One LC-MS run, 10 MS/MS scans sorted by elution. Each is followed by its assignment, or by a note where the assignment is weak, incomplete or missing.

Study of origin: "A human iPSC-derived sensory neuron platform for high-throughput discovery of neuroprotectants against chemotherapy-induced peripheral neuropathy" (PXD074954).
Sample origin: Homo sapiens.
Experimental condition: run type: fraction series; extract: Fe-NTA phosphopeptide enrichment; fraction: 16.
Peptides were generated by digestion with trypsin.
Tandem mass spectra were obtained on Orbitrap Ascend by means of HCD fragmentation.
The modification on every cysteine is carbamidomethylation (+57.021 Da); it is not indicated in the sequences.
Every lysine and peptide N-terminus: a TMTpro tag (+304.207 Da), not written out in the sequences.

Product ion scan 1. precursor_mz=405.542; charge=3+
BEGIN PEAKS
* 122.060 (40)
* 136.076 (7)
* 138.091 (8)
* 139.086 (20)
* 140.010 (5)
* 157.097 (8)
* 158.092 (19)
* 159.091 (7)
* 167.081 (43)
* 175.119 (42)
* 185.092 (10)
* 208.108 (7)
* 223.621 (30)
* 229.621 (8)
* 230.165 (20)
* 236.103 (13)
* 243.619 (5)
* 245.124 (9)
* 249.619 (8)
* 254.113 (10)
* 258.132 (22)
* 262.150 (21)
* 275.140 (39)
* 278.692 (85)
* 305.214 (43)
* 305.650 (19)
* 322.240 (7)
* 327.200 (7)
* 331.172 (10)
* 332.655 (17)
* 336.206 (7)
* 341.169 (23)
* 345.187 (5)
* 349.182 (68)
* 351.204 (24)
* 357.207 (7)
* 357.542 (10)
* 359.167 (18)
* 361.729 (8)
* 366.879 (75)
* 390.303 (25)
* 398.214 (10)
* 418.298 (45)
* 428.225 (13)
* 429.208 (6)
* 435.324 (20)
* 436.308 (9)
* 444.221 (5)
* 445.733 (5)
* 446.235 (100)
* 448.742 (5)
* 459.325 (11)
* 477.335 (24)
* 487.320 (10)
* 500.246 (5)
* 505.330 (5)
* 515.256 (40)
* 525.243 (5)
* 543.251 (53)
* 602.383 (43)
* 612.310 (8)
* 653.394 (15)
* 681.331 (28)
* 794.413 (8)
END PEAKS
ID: LSPS(ph)PSSR
Confidence in the match: 0.98
Also possible: n/a
Cleavages seen: 7 of 7
Annotation:
157.097 → int(SP-CO)
158.092 → y1-NH3
167.081 → int(SP-H2O)
175.119 → y1
185.092 → int(SP)
223.621 → y4²⁺
245.124 → y2-NH3
258.132 → y5-H3PO4²⁺
262.150 → y2
305.214 → tag ion
331.172 → y3-H2O
349.182 → y3
390.303 → a1
418.298 → b1
428.225 → y4-H2O
429.208 → y4-NH3
446.235 → y4
477.335 → a2
487.320 → b2-H2O
505.330 → b2
515.256 → y5-H3PO4
602.383 → b3
612.310 → y6-H3PO4

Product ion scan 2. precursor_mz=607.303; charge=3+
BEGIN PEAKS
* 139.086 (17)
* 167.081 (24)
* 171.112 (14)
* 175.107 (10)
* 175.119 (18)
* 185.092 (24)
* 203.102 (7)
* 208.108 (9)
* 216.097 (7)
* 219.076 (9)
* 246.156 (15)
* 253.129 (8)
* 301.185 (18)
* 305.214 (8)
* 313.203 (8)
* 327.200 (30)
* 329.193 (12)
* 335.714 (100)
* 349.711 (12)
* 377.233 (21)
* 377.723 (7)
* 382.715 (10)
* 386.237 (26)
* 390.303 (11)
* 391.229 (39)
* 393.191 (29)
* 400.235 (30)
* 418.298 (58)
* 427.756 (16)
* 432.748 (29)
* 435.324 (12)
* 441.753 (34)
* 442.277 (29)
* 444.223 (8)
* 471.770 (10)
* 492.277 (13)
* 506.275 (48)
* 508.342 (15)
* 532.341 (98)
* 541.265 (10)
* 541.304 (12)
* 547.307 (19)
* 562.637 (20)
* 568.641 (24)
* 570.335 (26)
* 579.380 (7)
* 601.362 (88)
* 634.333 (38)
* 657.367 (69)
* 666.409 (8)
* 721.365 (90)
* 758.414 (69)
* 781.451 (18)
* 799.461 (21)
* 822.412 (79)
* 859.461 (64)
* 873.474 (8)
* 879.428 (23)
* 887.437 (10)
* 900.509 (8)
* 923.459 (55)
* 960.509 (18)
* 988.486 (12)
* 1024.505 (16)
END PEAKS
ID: LNS(ph)PTTTSQIM(ox)AR
Confidence in the match: 0.99
Also possible: n/a
Cleavages seen: 11 of 12 | Protein match: Hairy/enhancer-of-split related with YRPW motif protein 2 (HEY2, Q9UBP5) | Location: 37-49
Annotation:
175.107 → int(TT-CO)
175.119 → y1
185.092 → int(TT-H2O)
203.102 → int(TT)
216.097 → int(SQ)
246.156 → y2
305.214 → tag ion
329.193 → y3-CH4SO
390.303 → a1
393.191 → y3
418.298 → b1
442.277 → y4-CH4SO
506.275 → y4
532.341 → b2
570.335 → y5-CH4SO
601.362 → b3-H3PO4
634.333 → y5
657.367 → y6-CH4SO
721.365 → y6
758.414 → y7-CH4SO
799.461 → b5-H3PO4
822.412 → y7
859.461 → y8-CH4SO
879.428 → b5-H2O
900.509 → b6-H3PO4
923.459 → y8
960.509 → y9-CH4SO
1024.505 → y9

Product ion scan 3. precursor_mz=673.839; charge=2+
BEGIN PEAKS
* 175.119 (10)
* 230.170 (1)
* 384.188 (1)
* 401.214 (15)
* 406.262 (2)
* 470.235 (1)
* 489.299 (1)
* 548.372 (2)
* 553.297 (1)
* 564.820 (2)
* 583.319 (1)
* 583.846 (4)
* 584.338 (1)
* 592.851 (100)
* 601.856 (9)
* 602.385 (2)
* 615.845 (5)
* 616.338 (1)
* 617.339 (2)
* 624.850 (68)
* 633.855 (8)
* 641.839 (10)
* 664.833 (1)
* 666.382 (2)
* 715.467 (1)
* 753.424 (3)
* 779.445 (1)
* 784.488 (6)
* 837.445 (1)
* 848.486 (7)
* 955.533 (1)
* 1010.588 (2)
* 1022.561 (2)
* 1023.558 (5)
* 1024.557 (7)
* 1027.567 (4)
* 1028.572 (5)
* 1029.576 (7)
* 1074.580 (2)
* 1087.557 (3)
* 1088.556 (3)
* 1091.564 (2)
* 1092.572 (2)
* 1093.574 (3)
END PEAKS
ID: TM(ox)IIS(ph)PER
Confidence in the match: 0.99
Also possible: n/a
Cleavages seen: 5 of 7 | Protein match: Splicing factor 3B subunit 1 (SF3B1, O75533) | Location: 125-132
Annotation:
175.119 → y1
384.188 → y3-NH3
401.214 → y3
406.262 → b1
470.235 → y4-H3PO4
489.299 → b2-CH4SO
553.297 → b2
583.319 → y5-H3PO4
602.385 → b3-CH4SO
624.850 → prec-H3PO4²⁺
641.839 → prec-CH4SO²⁺
664.833 → prec-H2O²⁺
666.382 → b3
715.467 → b4-CH4SO
848.486 → b5-H3PO4
1074.580 → b7-H3PO4

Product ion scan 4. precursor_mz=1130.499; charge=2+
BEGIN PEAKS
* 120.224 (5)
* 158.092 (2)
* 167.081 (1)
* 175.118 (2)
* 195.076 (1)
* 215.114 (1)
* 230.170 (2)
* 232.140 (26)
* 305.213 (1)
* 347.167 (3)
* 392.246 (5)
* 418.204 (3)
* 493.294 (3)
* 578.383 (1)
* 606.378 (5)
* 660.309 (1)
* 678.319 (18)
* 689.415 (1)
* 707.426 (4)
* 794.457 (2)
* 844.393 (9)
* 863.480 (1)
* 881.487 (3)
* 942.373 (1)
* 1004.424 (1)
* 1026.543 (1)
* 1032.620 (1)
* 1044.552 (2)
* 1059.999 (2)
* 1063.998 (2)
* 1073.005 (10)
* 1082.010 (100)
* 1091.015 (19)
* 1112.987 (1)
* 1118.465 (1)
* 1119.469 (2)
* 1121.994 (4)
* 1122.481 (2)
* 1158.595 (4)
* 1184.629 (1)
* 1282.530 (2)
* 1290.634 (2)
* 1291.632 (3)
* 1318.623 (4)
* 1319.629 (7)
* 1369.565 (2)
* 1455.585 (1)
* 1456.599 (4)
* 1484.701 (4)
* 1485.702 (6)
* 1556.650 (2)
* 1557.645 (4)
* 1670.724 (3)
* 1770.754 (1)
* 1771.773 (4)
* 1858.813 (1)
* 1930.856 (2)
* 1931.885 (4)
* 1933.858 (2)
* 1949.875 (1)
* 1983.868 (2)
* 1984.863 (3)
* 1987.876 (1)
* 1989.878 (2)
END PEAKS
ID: STLTSSYNCPS(ph)PYADGR
Confidence in the match: 0.99
Also possible: n/a
Cleavages seen: 14 of 16 | Protein match: Cadherin EGF LAG seven-pass G-type receptor 2 (CELSR2, Q9HCU4) | Location: 2638-2654
Annotation:
158.092 → y1-NH3
175.118 → y1
215.114 → y2-NH3
232.140 → y2
305.213 → tag ion
347.167 → y3
392.246 → b1
418.204 → y4
493.294 → b2
578.383 → a3
606.378 → b3
660.309 → y6-H2O
678.319 → y6
689.415 → b4-H2O
707.426 → b4
794.457 → b5
844.393 → y8-H3PO4
863.480 → b6-H2O
881.487 → b6
942.373 → y8
1004.424 → y9-H3PO4
1026.543 → b7-H2O
1044.552 → b7
1118.465 → y10-H3PO4
1121.994 → prec-NH3²⁺
1158.595 → b8
1290.634 → a9
1291.632 → a9+i
1318.623 → b9
1319.629 → b9+i
1455.585 → y13-H3PO4
1484.701 → b11-H3PO4
1485.702 → b11-H3PO4+i
1556.650 → y14-H3PO4

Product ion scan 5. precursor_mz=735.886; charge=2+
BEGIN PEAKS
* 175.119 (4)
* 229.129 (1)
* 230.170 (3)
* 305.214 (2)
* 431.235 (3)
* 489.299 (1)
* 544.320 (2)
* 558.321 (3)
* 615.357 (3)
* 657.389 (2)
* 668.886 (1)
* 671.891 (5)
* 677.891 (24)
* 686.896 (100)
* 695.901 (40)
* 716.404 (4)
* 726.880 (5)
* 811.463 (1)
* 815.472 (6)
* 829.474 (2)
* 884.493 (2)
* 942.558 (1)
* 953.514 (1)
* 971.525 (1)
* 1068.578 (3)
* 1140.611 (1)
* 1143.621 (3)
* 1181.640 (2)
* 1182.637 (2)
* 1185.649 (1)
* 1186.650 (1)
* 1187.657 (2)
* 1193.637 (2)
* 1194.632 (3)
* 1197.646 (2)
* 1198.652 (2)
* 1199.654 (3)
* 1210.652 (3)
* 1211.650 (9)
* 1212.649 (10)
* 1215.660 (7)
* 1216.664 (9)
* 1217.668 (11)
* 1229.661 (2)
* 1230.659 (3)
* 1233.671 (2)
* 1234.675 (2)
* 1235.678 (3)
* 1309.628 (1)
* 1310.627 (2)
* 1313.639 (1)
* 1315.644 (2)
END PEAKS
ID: PSS(ph)VTALGQAR
Confidence in the match: 0.98
Also possible: n/a
Cleavages seen: 7 of 10 | Protein match: Sodium-independent sulfate anion transporter (SLC26A11, Q86WA9) | Location: 2-12
Annotation:
175.119 → y1
229.129 → y2-NH3
305.214 → tag ion
431.235 → y4
489.299 → b2
544.320 → y5
558.321 → b3-H3PO4
615.357 → y6
657.389 → b4-H3PO4
686.896 → prec-H3PO4²⁺
716.404 → y7
726.880 → prec-H2O²⁺
815.472 → y8
829.474 → b6-H3PO4
884.493 → y9-H3PO4
942.558 → b7-H3PO4
971.525 → y10-H3PO4

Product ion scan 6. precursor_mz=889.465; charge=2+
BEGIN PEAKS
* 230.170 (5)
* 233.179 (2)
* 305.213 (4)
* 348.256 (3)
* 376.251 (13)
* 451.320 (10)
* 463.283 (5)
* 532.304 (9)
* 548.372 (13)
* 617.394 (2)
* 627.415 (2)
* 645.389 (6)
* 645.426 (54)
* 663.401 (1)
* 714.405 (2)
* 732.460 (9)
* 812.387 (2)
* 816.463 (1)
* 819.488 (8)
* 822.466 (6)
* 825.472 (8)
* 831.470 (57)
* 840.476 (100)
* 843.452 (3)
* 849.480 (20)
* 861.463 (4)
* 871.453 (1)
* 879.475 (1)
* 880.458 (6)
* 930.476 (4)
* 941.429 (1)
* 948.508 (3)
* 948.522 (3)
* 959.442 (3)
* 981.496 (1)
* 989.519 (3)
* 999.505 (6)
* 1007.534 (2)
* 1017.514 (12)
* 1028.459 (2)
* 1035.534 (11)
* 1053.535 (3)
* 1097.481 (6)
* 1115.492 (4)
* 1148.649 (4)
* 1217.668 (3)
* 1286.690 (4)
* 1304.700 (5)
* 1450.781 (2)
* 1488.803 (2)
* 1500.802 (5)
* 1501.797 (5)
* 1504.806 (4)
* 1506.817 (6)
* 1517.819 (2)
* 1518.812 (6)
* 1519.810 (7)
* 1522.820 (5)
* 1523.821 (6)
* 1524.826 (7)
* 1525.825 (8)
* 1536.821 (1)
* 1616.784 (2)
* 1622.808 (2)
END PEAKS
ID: ASS(ph)LSESSPPK
Confidence in the match: 0.95
Also possible: n/a
Cleavages seen: 8 of 10 | Protein match: LIM domain and actin-binding protein 1 (LIMA1, Q9UHB6) | Location: 367-377
Annotation:
305.213 → tag ion
348.256 → a1
376.251 → b1
451.320 → y1
463.283 → b2
532.304 → b3-H3PO4
548.372 → y2
627.415 → y3-H2O
645.389 → b4-H3PO4
645.426 → y3
732.460 → y4
812.387 → b5-H2O
819.488 → y5
840.476 → prec-H3PO4²⁺
861.463 → b6-H3PO4
880.458 → prec-H2O²⁺
941.429 → b6-H2O
959.442 → b6
1028.459 → b7-H2O
1035.534 → b8-H3PO4
1115.492 → b8-H2O
1148.649 → y8
1217.668 → y9-H3PO4
1304.700 → y10-H3PO4

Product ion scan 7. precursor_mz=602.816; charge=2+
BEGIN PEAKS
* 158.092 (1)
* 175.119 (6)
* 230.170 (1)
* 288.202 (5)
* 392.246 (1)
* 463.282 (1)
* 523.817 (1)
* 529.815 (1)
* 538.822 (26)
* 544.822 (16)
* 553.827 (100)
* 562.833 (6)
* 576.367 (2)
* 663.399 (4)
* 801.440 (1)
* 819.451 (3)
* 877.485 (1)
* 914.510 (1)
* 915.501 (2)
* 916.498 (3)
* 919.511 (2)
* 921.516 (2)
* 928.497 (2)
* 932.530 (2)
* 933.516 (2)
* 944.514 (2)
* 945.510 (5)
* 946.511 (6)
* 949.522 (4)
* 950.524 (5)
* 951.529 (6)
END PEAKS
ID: SALSSS(ph)LR
Confidence in the match: 0.60
Also possible: SALSS(ph)SLR (0.30)
Protein match: IQ motif and SEC7 domain-containing protein 1 (IQSEC1, Q6DN90) | Location: 920-927
Annotation (top candidate):
158.092 → y1-NH3
175.119 → y1
288.202 → y2
392.246 → b1
463.282 → b2
553.827 → prec-H3PO4²⁺
576.367 → b3
663.399 → b4
819.451 → b6-H3PO4
932.530 → b7-H3PO4

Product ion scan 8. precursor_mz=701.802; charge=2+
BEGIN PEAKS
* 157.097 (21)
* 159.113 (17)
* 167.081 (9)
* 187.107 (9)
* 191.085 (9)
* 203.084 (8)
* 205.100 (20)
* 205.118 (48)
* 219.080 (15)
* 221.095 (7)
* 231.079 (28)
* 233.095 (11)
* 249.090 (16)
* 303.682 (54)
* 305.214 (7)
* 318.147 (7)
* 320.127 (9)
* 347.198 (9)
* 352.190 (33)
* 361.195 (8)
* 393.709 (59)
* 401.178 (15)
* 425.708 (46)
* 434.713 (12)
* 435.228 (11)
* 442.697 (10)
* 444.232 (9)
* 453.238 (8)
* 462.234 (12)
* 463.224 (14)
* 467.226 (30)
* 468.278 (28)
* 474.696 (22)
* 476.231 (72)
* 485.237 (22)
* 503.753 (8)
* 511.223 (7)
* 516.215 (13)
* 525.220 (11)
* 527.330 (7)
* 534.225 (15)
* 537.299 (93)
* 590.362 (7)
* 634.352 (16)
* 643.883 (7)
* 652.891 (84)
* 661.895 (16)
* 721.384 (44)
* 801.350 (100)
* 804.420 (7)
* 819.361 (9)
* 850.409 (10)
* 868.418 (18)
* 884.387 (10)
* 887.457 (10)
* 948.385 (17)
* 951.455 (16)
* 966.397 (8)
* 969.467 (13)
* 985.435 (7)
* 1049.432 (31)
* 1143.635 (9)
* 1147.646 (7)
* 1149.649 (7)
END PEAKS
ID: YS(ph)PSM(ox)TMSV
Confidence in the match: 0.99
Also possible: n/a
Cleavages seen: 4 of 8
Annotation:
187.107 → y2-H2O
205.118 → y2
305.214 → tag ion
318.147 → y3-H2O
320.127 → int(TMS)
468.278 → b1
537.299 → b2-H3PO4
634.352 → b3-H3PO4
721.384 → b4-H3PO4
801.350 → b4-H2O
819.361 → b4
868.418 → b5-H3PO4
948.385 → b5-H2O
966.397 → b5
969.467 → b6-H3PO4
1049.432 → b6-H2O

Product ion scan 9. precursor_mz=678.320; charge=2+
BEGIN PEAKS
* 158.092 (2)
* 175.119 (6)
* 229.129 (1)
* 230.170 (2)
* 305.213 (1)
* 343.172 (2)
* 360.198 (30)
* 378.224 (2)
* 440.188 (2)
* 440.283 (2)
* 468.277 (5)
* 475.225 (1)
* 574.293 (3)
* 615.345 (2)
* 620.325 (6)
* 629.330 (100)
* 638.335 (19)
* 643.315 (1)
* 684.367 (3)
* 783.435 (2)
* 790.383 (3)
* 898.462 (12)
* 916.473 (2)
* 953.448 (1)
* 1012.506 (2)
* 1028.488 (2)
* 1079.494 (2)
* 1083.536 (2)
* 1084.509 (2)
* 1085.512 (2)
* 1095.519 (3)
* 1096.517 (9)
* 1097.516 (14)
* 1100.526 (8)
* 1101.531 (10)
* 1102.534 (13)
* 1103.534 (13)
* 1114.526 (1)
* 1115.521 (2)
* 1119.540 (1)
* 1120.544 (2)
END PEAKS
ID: YFS(ph)VDGGAR
Confidence in the match: 0.99
Also possible: n/a
Cleavages seen: 6 of 8 | Protein match: Isoform 2 of Voltage-dependent calcium channel beta subunit-associated regulatory protein (CBARP, Q8N350-4) | Location: 386-394
Annotation:
158.092 → y1-NH3
175.119 → y1
229.129 → y2-NH3
305.213 → tag ion
343.172 → y4-NH3
360.198 → y4
440.283 → a1
468.277 → b1
475.225 → y5
574.293 → y6
615.345 → b2
629.330 → prec-H3PO4²⁺
643.315 → y7-H3PO4
684.367 → b3-H3PO4
783.435 → b4-H3PO4
790.383 → y8-H3PO4
898.462 → b5-H3PO4
1012.506 → b7-H3PO4
1083.536 → b8-H3PO4

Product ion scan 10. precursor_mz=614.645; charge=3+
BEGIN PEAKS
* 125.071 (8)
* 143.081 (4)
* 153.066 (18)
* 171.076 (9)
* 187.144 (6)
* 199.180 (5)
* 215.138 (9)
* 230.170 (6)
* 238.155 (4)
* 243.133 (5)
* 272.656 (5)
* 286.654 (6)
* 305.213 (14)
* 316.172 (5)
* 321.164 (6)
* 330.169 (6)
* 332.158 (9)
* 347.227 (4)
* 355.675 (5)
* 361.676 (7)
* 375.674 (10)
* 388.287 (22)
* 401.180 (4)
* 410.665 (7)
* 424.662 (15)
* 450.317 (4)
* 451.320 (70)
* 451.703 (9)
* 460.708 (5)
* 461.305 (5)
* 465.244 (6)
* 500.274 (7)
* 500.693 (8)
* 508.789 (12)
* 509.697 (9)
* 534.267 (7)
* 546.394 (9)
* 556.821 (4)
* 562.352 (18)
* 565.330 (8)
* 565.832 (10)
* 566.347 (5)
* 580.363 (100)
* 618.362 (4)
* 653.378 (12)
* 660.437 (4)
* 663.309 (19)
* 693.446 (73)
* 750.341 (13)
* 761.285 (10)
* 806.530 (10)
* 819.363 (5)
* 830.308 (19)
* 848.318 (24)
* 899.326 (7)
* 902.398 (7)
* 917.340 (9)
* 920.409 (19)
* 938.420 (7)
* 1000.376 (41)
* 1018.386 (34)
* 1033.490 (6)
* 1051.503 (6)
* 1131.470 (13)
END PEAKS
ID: CS(ph)ESSTLLEK
Confidence in the match: 0.99
Also possible: n/a
Cleavages seen: 7 of 9 | Protein match: Serine/threonine-protein kinase DCLK2 (DCLK2, Q8N568) | Location: 384-393
Annotation:
187.144 → int(TL-CO)
215.138 → int(TL)
243.133 → int(LE)
305.213 → tag ion
347.227 → y3²⁺
451.320 → y1
465.244 → b1
534.267 → b2-H3PO4
562.352 → y2-H2O
580.363 → y2
663.309 → b3-H3PO4
693.446 → y3
750.341 → b4-H3PO4
761.285 → b3
806.530 → y4
830.308 → b4-H2O
848.318 → b4
917.340 → b5-H2O
938.420 → b6-H3PO4
1018.386 → b6-H2O
1051.503 → b7-H3PO4
1131.470 → b7-H2O